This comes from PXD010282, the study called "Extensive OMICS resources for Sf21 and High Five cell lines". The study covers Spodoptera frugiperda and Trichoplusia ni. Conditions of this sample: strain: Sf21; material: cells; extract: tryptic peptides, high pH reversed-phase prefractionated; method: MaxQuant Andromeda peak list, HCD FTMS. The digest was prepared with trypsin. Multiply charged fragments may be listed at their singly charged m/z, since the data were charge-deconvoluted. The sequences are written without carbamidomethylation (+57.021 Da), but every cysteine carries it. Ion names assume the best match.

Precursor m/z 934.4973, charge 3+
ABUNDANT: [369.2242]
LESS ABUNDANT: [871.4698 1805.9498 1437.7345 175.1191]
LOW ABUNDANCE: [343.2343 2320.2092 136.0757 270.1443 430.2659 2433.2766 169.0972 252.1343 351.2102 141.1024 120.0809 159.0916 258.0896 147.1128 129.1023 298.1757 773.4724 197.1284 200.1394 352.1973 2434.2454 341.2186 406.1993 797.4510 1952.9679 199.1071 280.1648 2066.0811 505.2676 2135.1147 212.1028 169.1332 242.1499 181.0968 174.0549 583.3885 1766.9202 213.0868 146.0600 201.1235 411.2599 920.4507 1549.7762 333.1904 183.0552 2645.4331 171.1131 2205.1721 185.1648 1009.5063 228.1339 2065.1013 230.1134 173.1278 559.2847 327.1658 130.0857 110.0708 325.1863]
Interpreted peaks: 369.2242 = y3 | 1805.9498 = y16 | 175.1191 = y1 | 2320.2092 = y21 | 270.1443 = b3 | 2433.2766 = b23 | 169.0972 = b2 | 252.1343 = b3-H2O | 141.1024 = a2 | 298.1757 = internal-PTV | 197.1284 = internal-PV | 200.1394 = internal-LN-CO | 352.1973 = y3-NH3 | 797.4510 = y7 | 199.1071 = internal-PT | 280.1648 = internal-PTV-H2O | 2135.1147 = y19 | 169.1332 = internal-PV-CO | 242.1499 = a3 | 181.0968 = internal-PT-H2O | 213.0868 = internal-DP | 201.1235 = internal-TV | 411.2599 = internal-PTVL | 171.1131 = internal-PT-CO | 2205.1721 = b21 | 228.1339 = internal-LN | 173.1278 = internal-TV-CO
Peptide candidates:
#1 APTVLNATLDPVRNELNADSLLDPPR	90%
Mods: none
Elemental formula: C121H201N35O41
Share of listed intensity explained: 54%